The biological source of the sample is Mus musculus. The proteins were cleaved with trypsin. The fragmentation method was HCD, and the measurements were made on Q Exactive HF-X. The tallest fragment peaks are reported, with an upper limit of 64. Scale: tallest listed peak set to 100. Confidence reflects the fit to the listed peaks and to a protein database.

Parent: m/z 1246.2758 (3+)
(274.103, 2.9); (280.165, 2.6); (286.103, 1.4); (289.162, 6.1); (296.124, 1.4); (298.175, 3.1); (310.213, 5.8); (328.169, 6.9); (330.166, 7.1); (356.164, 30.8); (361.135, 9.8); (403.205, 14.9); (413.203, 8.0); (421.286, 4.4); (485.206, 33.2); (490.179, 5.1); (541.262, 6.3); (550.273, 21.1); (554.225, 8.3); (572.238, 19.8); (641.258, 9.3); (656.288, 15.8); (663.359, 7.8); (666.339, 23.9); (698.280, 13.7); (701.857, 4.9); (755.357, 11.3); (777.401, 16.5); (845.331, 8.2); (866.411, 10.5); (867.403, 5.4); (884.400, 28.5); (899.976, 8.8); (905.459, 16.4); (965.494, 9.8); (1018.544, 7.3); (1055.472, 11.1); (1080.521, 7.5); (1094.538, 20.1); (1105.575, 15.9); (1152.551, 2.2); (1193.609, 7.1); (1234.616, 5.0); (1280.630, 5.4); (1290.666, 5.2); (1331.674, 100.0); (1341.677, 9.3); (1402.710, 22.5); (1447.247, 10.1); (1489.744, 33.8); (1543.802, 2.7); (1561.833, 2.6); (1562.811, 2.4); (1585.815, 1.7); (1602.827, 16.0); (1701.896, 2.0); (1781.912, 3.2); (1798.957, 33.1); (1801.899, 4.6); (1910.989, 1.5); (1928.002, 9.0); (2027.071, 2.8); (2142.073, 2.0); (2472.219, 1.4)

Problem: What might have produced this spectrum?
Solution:
* (-17.03)-QMLESSGEPLPLSDQDVEPVLSAPESLQNLFNNR: 99%

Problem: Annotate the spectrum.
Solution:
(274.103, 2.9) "internal-SGE"; (280.165, 2.6) "internal-PLS-H2O"; (286.103, 1.4) "?"; (289.162, 6.1) "y2"; (296.124, 1.4) "?"; (298.175, 3.1) "internal-PLS"; (310.213, 5.8) "internal-PVL"; (328.169, 6.9) "a3"; (330.166, 7.1) "internal-LES"; (356.164, 30.8) "b3"; (361.135, 9.8) "internal-ESSG"; (403.205, 14.9) "y3"; (413.203, 8.0) "internal-PLSD"; (421.286, 4.4) "?"; (485.206, 33.2) "b4"; (490.179, 5.1) "?"; (541.262, 6.3) "internal-PLSDQ"; (550.273, 21.1) "y4"; (554.225, 8.3) "b5-H2O"; (572.238, 19.8) "b5"; (641.258, 9.3) "b6-H2O"; (656.288, 15.8) "internal-PLSDQD"; (663.359, 7.8) "y5"; (666.339, 23.9) "y11^2"; (698.280, 13.7) "b7-H2O"; (701.857, 4.9) "y12^2"; (755.357, 11.3) "?"; (777.401, 16.5) "y6"; (845.331, 8.2) "b8"; (866.411, 10.5) "?"; (867.403, 5.4) "?"; (884.400, 28.5) "?"; (899.976, 8.8) "y16^2"; (905.459, 16.4) "y7"; (965.494, 9.8) "?"; (1018.544, 7.3) "y8"; (1055.472, 11.1) "b10"; (1080.521, 7.5) "?"; (1094.538, 20.1) "?"; (1105.575, 15.9) "y9"; (1152.551, 2.2) "?"; (1193.609, 7.1) "?"; (1234.616, 5.0) "y10"; (1280.630, 5.4) "?"; (1290.666, 5.2) "?"; (1331.674, 100.0) "y11"; (1341.677, 9.3) "y24^2"; (1402.710, 22.5) "y12"; (1447.247, 10.1) "?"; (1489.744, 33.8) "y13"; (1543.802, 2.7) "?"; (1561.833, 2.6) "?"; (1562.811, 2.4) "?"; (1585.815, 1.7) "?"; (1602.827, 16.0) "y14"; (1701.896, 2.0) "y15"; (1781.912, 3.2) "y16-NH3"; (1798.957, 33.1) "y16"; (1801.899, 4.6) "?"; (1910.989, 1.5) "?"; (1928.002, 9.0) "y17"; (2027.071, 2.8) "y18"; (2142.073, 2.0) "y19"; (2472.219, 1.4) "y22"

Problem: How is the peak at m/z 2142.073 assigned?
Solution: Identity of m/z 2142.073: y19 - the last 19 residues (DVEPVLSAPESLQNLFNNR), charge 1+.

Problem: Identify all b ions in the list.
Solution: b3, b4, b5, b8 and b10.